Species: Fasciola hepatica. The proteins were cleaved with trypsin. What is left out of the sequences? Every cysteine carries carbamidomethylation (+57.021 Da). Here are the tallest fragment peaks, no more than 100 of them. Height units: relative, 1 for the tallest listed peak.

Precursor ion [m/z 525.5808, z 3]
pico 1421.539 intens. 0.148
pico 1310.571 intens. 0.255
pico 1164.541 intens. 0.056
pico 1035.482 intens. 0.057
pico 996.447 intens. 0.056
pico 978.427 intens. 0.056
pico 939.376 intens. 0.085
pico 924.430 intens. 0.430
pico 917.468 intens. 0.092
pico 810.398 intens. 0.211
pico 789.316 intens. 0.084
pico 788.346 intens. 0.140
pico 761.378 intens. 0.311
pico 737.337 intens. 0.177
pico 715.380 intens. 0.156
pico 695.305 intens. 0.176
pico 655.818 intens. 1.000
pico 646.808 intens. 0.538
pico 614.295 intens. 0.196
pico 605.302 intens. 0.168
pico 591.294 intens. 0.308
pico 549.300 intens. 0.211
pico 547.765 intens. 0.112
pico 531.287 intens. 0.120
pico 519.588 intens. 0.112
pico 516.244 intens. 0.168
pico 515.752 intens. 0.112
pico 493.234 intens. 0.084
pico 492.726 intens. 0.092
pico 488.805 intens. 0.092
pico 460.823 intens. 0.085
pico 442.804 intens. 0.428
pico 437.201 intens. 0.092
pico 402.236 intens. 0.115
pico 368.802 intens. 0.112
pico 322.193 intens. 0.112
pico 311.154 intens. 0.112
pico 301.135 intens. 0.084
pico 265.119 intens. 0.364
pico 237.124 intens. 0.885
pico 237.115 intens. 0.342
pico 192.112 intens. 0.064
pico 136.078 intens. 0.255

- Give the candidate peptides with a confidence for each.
  TYESGIYFHSWGK
Conf.: 99%

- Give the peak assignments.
  y11++ = 655.818; a2+ = 237.124; y11-H2O++ = 646.808; y7+ = 924.430; b2+ = 265.119; y6+ = 761.378; y10++ = 591.294; Imm-Y = 136.078; y5+ = 614.295; y12++ = 737.337; y9++ = 547.765; y10-NH3+ = 1164.541

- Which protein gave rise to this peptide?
  Cathepsin B-like cysteine proteinase (D915_005957, A0A4E0R4T4), residues 524 to 536.

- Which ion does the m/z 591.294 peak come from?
  The peak at m/z 591.294 is assigned to y10++, which represents the last 10 residues (SGIYFHSWGK), charge 2+.